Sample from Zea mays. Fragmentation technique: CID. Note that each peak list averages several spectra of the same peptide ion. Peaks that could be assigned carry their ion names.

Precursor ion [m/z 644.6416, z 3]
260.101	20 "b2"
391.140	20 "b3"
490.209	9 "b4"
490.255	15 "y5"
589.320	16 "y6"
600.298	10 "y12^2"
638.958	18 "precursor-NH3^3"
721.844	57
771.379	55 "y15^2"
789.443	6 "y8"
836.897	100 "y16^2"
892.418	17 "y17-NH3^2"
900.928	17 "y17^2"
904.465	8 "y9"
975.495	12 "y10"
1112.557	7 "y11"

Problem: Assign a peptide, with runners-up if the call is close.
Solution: MQMVGWSHADSIVTGQGK
Estimated confidence: high, 99%